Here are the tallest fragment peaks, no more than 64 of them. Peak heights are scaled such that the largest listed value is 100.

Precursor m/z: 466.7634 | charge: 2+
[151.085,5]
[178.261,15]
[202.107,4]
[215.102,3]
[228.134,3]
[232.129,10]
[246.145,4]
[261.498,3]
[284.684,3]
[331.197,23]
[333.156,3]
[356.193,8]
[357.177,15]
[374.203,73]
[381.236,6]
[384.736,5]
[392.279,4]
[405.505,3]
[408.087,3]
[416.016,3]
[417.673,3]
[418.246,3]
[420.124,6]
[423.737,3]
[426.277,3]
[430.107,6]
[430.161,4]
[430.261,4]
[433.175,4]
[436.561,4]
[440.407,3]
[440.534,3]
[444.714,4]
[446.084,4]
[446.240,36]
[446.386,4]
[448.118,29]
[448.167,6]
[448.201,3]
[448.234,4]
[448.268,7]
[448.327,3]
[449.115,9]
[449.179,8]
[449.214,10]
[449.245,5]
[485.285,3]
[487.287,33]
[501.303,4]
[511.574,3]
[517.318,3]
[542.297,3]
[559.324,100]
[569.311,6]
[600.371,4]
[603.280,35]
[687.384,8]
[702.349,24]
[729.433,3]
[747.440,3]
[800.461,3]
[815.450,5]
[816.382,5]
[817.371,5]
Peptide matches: {"GQFLIQQV": "75%", "GQFILQNL": "25%"}
Annotated peaks, taking the likeliest candidate: 228.134 y2-H2O, 246.145 y2, 333.156 b3, 356.193 y3-H2O, 357.177 y3-NH3, 374.203 y3, 418.246 a4, 446.240 b4, 487.287 y4, 542.297 b5-NH3, 559.324 b5, 600.371 y5, 687.384 b6, 747.440 y6
Apparently also in the isolation window: GM(ox)LDGLVNV [z=2] - 232.129 y2, 331.197 y3, 433.175 b4, 501.303 y5, 603.280 b6, 702.349 b7

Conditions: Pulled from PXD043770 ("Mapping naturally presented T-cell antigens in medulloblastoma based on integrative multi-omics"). The specimen is from Homo sapiens. Recorded for this sample: material: brain tumor tissue; clinical group: medulloblastoma; extract: HLA class I immunoprecipitation (W6/32). Protease: none. Acquisition details: instrument Orbitrap Fusion Lumos, fragmentation CID.